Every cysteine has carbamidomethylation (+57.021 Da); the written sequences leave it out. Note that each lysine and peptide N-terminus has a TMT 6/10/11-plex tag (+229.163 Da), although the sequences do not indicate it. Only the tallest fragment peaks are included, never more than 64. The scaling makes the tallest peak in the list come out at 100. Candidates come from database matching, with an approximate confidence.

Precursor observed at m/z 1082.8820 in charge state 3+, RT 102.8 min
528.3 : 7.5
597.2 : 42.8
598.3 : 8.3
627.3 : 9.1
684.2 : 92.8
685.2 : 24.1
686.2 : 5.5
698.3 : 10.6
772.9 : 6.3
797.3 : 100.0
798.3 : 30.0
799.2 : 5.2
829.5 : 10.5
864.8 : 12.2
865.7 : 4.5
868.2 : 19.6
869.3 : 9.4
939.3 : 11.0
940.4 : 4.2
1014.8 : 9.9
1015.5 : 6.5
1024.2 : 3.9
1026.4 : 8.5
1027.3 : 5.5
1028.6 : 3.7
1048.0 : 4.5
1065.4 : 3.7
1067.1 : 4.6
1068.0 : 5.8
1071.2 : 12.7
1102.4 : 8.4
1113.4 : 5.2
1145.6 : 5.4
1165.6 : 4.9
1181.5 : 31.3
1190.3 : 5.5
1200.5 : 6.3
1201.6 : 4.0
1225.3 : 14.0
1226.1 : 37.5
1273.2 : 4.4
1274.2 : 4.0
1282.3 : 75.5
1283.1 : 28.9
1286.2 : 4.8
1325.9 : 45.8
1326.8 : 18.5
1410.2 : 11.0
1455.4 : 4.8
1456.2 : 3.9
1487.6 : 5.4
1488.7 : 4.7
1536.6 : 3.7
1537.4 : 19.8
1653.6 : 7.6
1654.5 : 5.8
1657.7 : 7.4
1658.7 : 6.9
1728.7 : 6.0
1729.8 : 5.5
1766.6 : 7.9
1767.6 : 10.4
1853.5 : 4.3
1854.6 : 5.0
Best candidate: AGAVVAVPTDTLYGLACSASSSAALSCVYR (0.99)
Modifications: only the fixed ones
Error: -0.7 ppm
Intensity explained: 72%
From protein: Threonylcarbamoyl-AMP synthase (Yrdc, Q3U5F4)
Taxon: Mus musculus
Order taken from the database: A1-A3, V7-Y13, G14-L15, C17-A19, C27-Y29
Annotation: 528.3 b4, 597.2 y4, 598.3 y4+i, 627.3 b5, 684.2 y5, 685.2 y5+i, 698.3 b6, 797.3 y6, 798.3 y6+i, 829.5 b15^2, 864.8 b16^2, 868.2 y7, 869.3 y7+i, 939.3 y8, 940.4 y8+i, 1014.8 b19-18^2, 1026.4 y9, 1027.3 y9+i, 1102.4 b21-18^2 or b21-17^2, 1113.4 y10, 1145.6 b22-18^2, 1181.5 b23-18^2, 1200.5 y11, 1201.6 y11+i, 1225.3 y23^2 or b24^2, 1273.2 b25-18^2, 1282.3 b25^2, 1325.9 b26^2, 1410.2 y27^2, 1487.6 b13, 1488.7 b13+i, 1536.6 b29^2, 1657.7 b15, 1658.7 b15+i

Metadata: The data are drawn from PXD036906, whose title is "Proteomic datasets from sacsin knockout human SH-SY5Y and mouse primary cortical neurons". The specimen is from Mus musculus. The digest was prepared with trypsin. Frag. method: CID. Fragments were measured at unit resolution, so match them within 0.5 m/z.